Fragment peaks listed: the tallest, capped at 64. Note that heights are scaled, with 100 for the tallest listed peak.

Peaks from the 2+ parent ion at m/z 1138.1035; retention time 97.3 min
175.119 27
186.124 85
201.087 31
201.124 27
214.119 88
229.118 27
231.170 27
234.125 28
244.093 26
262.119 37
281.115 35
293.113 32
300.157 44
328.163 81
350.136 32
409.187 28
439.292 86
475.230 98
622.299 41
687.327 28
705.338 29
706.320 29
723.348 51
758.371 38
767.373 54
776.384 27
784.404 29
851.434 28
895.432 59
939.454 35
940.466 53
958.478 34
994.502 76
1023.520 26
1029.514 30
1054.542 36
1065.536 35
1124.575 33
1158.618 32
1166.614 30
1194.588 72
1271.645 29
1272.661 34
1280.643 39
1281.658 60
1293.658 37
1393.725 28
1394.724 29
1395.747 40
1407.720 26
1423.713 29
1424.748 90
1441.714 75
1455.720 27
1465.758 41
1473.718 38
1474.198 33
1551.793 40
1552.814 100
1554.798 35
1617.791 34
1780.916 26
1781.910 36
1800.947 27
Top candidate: NVNFFTKPPIGTWDQVAEVL
Certainty: 0.99
Elemental formula: C107H159N25O30
Precursor error: +10.5 ppm
Matched intensity: 36%
Annotation: 1552.814 [y14], 475.230 [b4], 1424.748 [y13], 214.119 [b2], 186.124 [a2], 328.163 [b3], 723.348 [b6], 300.157 [int VAE], 622.299 [b5], 1617.791 [b14], 958.478 [b17 2+], 1158.618 [b10], 706.320 [b6-NH3], 705.338 [b6-H2O], 409.187 [int NFF], 851.434 [b7], 231.170 [y2], 1800.947 [y16], 1407.720 [y13-NH3]

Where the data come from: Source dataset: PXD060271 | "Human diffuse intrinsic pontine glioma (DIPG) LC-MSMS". Sampled organism(s): Homo sapiens. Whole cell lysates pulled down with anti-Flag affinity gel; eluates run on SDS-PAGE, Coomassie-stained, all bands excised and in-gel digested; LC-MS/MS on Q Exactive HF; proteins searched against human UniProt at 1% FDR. Conditions of this sample: material: cells; extract: anti-Flag immunoprecipitation. Proteolytic enzyme: trypsin. MS/MS on Q Exactive HF, fragmentation by HCD.